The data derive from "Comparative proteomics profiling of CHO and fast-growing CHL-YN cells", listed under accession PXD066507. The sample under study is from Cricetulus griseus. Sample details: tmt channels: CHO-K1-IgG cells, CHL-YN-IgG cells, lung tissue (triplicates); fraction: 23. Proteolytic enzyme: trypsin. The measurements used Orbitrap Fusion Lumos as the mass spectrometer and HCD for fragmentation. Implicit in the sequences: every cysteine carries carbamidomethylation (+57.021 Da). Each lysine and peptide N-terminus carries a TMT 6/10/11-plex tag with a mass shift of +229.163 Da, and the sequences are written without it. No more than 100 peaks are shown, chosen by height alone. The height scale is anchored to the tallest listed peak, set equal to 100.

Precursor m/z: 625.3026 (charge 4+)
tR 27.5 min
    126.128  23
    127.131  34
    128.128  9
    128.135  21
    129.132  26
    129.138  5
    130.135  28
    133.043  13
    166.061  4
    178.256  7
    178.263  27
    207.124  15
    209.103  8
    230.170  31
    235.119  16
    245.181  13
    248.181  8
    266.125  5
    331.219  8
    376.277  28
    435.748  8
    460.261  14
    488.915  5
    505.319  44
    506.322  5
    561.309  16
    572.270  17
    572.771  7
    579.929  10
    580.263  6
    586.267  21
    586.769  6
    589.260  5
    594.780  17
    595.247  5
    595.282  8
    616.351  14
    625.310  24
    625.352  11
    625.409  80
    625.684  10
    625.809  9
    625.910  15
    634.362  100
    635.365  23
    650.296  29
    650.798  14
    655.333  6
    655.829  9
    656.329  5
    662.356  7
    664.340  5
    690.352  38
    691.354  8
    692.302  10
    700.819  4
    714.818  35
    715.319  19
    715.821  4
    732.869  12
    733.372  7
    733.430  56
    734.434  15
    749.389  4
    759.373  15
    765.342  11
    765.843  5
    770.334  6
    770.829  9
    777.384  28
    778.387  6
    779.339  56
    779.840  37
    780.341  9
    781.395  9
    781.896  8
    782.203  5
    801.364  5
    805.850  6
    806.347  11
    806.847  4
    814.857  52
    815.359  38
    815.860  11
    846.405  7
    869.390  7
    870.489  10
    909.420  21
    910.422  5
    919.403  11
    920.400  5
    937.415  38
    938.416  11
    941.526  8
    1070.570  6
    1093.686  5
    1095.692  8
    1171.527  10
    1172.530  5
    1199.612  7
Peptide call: TETESCPHQEEAHVEEK [99%]
Formula: C98[13C]8H166N26[15N]2O39S
Calculated mass: 2497.1797 Da
Mass error: +0.6 ppm
Cleavages seen: 16 of 16
Measured neutral mass: 2497.181 Da
Order not fixed by the main ion series: none
Peaks accounted for: tag reporter = 126.128, tag reporter = 127.131, tag reporter = 128.128, tag reporter = 128.135, tag reporter = 129.132, tag reporter = 129.138, tag reporter = 130.135, immonium C(cam) = 133.043, PH-CO internal = 207.124, AH internal = 209.103, tag ion = 230.170, PH internal = 235.119, HQ internal = 266.125, b1+ = 331.219, y1+ = 376.277, y5++ = 435.748, b2+ = 460.261, y10+++ = 488.915, y2+ = 505.319, y2+ 13C = 506.322, b3+ = 561.309, b8++ = 586.267, b8++ 13C = 586.769, b13+++ = 589.260, y3-H2O+ = 616.351, y3+ = 634.362, y3+ 13C = 635.365, b9++ = 650.296, b9++ 13C = 650.798, y9-H2O++ = 655.333, y9-NH3++ = 655.829, y9-NH3++ 13C = 656.329, a4+ = 662.356, y9++ = 664.340, b4+ = 690.352, b4+ 13C = 691.354, PHQEEA internal = 692.302, b10++ = 714.818, b10++ 13C = 715.319, b10++ 13C2 = 715.821, y10++ = 732.869, y10++ 13C = 733.372, y4+ = 733.430, y4+ 13C = 734.434, a5+ = 749.389, b5-H2O+ = 759.373, b11-H2O++ = 770.334, b11-NH3++ = 770.829, b5+ = 777.384, b5+ 13C = 778.387, b11++ = 779.339, b11++ 13C = 779.840, b11++ 13C2 = 780.341, y11++ = 781.395, y11++ 13C = 781.896, b12-H2O++ = 805.850, b12-NH3++ = 806.347, b12-NH3++ 13C = 806.847, b12++ = 814.857, b12++ 13C = 815.359, b12++ 13C2 = 815.860, y5+ = 870.489, a6+ = 909.420, a6+ 13C = 910.422, b6-H2O+ = 919.403, b6-H2O+ 13C = 920.400, b6+ = 937.415, b6+ 13C = 938.416, y6+ = 941.526, y7+ = 1070.570, b8+ = 1171.527, b8+ 13C = 1172.530, y8+ = 1199.612